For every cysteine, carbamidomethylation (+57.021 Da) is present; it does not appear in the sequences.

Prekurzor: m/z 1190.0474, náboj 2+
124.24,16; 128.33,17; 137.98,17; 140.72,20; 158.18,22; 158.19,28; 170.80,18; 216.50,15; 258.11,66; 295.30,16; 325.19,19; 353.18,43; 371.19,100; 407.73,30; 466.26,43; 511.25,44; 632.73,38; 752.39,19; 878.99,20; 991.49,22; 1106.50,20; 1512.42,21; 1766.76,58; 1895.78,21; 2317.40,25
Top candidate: EQLLEDSTEDLDYGFLSNYK
Assignment confidence: fairly high
Error: +0.0 ppm
Backbone bonds with an ion: 6 of 19
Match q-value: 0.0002
From protein: Probable helicase with zinc finger domain (HELZ, P42694)
Protein positions: 1013-1032
Observed mass: 2378.080 Da
Residues whose order the peaks leave open: E1-Q2, L4-E5, D6-L11, Y13-L16, S17-K20
Annotated peaks: 371.19 = b3, 258.11 = b2, 1766.76 = y15, 511.25 = y4, 353.18 = b3-H2O, 466.26 = b4-H2O, 991.49 = y8, 1106.50 = y9

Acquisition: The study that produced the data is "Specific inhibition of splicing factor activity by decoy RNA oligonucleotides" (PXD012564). Sample species: Homo sapiens. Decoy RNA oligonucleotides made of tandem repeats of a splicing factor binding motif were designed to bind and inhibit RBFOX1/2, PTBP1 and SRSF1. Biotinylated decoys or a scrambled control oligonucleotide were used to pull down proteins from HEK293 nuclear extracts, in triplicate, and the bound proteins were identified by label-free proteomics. Sample details: strain: HEK293; material: nuclear extract; extract: biotinylated RNA oligonucleotide pull-down. The digest was prepared with trypsin. Recorded on Q Exactive. Fragment peaks have been charge-reduced to 1+ wherever their charge could be determined.